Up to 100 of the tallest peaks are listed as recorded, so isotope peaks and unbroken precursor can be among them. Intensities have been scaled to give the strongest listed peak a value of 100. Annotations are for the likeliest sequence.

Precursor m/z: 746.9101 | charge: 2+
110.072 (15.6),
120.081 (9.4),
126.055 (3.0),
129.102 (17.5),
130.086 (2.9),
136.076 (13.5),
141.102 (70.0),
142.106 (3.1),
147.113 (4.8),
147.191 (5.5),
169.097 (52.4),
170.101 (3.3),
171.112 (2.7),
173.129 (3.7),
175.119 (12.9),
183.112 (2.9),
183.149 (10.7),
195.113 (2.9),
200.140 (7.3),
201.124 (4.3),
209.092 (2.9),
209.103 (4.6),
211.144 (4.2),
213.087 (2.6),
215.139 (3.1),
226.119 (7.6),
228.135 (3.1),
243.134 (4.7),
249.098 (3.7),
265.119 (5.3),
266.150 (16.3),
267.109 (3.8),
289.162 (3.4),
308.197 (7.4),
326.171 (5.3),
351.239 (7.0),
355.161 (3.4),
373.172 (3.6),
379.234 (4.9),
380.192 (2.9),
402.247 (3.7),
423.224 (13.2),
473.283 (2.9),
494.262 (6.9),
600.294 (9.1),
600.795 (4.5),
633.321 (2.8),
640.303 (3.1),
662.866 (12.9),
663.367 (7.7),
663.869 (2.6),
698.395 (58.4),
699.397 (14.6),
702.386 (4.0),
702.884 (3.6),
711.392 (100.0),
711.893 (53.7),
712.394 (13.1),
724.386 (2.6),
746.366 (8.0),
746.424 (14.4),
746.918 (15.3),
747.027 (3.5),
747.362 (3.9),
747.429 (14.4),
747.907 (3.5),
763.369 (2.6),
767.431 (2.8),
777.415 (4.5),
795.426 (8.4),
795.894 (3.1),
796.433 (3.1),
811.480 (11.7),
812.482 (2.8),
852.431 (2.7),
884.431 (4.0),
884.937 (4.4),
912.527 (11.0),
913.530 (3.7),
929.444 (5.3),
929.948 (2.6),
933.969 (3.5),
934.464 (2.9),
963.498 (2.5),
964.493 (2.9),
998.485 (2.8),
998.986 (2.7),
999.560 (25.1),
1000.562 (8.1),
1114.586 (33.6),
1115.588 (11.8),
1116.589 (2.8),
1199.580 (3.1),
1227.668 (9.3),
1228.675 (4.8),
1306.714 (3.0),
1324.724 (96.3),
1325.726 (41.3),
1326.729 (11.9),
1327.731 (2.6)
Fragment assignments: 175.119 y1, 289.162 y2, 402.247 y3, 473.283 y4, 698.395 y6, 811.480 y7, 912.527 y8, 999.560 y9, 1114.586 y10, 1227.668 y11, 1324.724 y12, 662.866 y12^2, 711.392 y13^2, 169.097 b2, 266.150 b3, 379.234 b4, 494.262 b5, 795.426 b8, 1306.714 y12-H2O, 702.386 y13-H2O^2, 777.415 b8-H2O, 141.102 a2, 351.239 a4, 767.431 a8, 183.149 internal-PI-CO, 195.113 internal-PP, 200.140 internal-IN-CO, 211.144 internal-PI, 215.139 internal-TL, 226.119 internal-PQ, 228.135 internal-IN, 308.197 internal-PPI, 326.171 internal-PID, 423.224 internal-PPID, 142.106 a2 iso1, 170.101 b2 iso1, 663.367 y12^2 iso1, 663.869 y12^2 iso2, 699.397 y6 iso1, 702.884 y13-H2O^2 iso1, 711.893 y13^2 iso1, 712.394 y13^2 iso2, 796.433 b8 iso1, 812.482 y7 iso1, 913.530 y8 iso1, 1000.562 y9 iso1, 1115.588 y10 iso1, 1116.589 y10 iso2, 1228.675 y11 iso1, 1325.726 y12 iso1, 1326.729 y12 iso2, 1327.731 y12 iso3
Hits:
  APPIDSTLPQAINR (high, 99%)
Elemental formula: C65H109N19O21 | Theoretical neutral mass: 1491.8045 Da | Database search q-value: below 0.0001 | From protein: Integrase catalytic domain-containing protein (ORF, V9GZW9) | Location: 549-562 | Organism: Drosophila melanogaster | Precursor neutral mass: 1491.806 Da | Order not fixed by the main ion series: P9-Q10

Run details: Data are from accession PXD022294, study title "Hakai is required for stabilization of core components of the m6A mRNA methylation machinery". Taxonomy: Drosophila melanogaster. Recorded for this sample: strain: S2R+; material: cells; genotype: control knockdown (lacZ dsRNA). The protease here was trypsin. Precursors were fragmented using HCD; instrument: Q Exactive Plus.